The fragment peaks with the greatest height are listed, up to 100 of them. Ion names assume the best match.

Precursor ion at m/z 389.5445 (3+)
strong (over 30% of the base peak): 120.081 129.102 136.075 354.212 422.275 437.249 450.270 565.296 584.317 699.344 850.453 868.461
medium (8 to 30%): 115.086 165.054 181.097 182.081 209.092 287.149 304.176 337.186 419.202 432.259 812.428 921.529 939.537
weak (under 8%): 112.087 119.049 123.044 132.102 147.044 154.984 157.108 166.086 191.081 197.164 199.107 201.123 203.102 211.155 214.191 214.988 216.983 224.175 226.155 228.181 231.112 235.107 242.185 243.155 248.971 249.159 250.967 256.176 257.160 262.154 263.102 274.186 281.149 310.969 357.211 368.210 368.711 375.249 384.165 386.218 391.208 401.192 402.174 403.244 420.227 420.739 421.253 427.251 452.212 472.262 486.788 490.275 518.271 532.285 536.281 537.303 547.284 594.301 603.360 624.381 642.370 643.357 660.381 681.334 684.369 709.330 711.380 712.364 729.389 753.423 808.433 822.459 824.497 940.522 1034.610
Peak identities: 182.08 -> y(1) +Y | 281.15 -> y(2) +V | 437.25 -> y(3) +R | 584.32 -> y(4) +F | 699.34 -> y(5) +D | 812.43 -> y(6) +I | 940.52 -> y(7) +K | 420.23 -> y(3)-17 | 681.33 -> y(5)-18 | 209.09 -> b(2)-18 | 337.19 -> b(3)-18 | 450.27 -> b(4)-18 | 565.30 -> b(5)-18 | 712.36 -> b(6)-18 | 868.46 -> b(7)-18 | 199.11 -> a(2) | 214.19 -> int. KI-28 | 226.16 -> int. PK | 228.18 -> int. RV-28 | 235.11 -> int. DF-28 | 242.19 -> int. KI | 256.18 -> int. RV | 263.10 -> int. DF | 304.18 -> int. FR | 357.21 -> int. KID | 403.24 -> int. FRV | 419.20 -> int. DFR | 518.27 -> int. DFRV | 532.29 -> int. IDFR | 112.09 -> imm R-17 | 120.08 -> imm F | 136.08 -> imm Y
Suggested sequence: EPKIDFRVY (near certain, 99%)
Monoisotopic mass: 1165.6132 Da
Bond coverage: 7 of 8
Observed mass: 1165.612 Da

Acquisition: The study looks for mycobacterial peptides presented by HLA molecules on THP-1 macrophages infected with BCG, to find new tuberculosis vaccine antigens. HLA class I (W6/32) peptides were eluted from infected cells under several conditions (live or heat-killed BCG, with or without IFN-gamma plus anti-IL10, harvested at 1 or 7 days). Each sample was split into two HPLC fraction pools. The sample: organism: Homo sapiens infected with Mycobacterium bovis BCG; strain: THP-1; material: macrophage-like cells (PMA-differentiated); treatment: infection with BCG-GFP; extract: HLA class I-bound peptides (W6/32 immunoprecipitation); fraction: pooled odd HPLC fractions. Take into account that no protease digestion was applied to these peptides. The instrument was Orbitrap Fusion Lumos.